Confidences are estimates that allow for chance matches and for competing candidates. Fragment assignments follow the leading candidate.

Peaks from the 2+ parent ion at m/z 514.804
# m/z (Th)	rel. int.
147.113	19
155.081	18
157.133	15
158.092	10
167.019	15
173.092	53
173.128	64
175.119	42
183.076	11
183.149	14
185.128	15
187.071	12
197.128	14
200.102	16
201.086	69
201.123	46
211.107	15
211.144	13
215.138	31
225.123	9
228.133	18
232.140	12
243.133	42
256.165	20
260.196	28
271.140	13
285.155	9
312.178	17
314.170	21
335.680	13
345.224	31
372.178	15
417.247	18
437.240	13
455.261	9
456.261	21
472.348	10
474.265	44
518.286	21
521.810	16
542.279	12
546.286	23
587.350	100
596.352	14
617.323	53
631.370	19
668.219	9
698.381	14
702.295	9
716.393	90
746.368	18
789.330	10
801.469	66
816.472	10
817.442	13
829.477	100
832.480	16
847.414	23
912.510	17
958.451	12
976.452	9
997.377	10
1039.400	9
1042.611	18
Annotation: 147.113: y1+, 260.196: y2+, 518.286: y4+, 631.370: y5+, 801.469: y7+, 228.133: b2+, 285.155: b3+, 912.510: y8-NH3+, 456.261: y8-H2O++, 211.107: b2-NH3+
Best candidate: VQGILEELK - high, 90%
Modifications: none | Monoisotopic mass: 1027.5914 Da | Bond coverage: 6 of 8 | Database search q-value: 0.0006 | Precursor neutral mass: 1027.593 Da | Order not fixed by the main ion series: V1-Q2

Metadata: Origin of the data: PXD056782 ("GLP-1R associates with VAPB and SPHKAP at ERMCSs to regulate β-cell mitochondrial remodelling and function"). The sample analysed here came from Rattus norvegicus. Sample details: material: beta cell line (insulinoma cells); extract: anti-FLAG co-immunoprecipitate, on-bead tryptic digest. Enzyme: trypsin. Tandem mass spectra were obtained on Q Exactive by means of HCD fragmentation.